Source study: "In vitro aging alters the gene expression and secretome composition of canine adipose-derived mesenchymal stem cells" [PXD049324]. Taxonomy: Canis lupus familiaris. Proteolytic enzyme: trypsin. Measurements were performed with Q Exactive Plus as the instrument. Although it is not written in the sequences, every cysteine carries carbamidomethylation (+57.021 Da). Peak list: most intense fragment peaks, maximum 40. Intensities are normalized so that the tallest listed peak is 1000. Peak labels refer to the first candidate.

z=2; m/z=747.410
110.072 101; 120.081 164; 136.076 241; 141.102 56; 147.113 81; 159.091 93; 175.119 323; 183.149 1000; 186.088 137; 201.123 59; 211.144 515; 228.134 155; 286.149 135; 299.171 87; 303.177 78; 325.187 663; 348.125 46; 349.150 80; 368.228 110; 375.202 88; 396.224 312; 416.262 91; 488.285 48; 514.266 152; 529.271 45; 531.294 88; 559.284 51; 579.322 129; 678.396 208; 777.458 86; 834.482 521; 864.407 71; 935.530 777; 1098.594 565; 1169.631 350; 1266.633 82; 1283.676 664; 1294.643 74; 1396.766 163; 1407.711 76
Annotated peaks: 175.119 [y1 +R], 303.177 [y2 +Q], 416.262 [y3 +L], 579.322 [y4 +Y], 678.396 [y5 +V], 777.458 [y6 +V], 834.482 [y7 +G], 935.530 [y8 +T], 1098.594 [y9 +Y], 1169.631 [y10 +A], 1283.676 [y11 +N], 1396.766 [y12 +L], 211.144 [b2 +PL], 325.187 [b3 +N], 396.224 [b4 +A], 559.284 [b5 +Y], 286.149 [y2-NH3], 183.149 [a2], 368.228 [a4], 531.294 [a5], 186.088 [internal NA], 228.134 [internal LN], 299.171 [internal LNA], 349.150 [internal NAY], 136.076 [Imm-Y]
Assignment: PLNAYTGVVYLQR (secure)
Mods: none
Molecular formula: C69H108N18O19
Theoretical neutral mass: 1492.8038 Da
Share of listed intensity explained: 86%
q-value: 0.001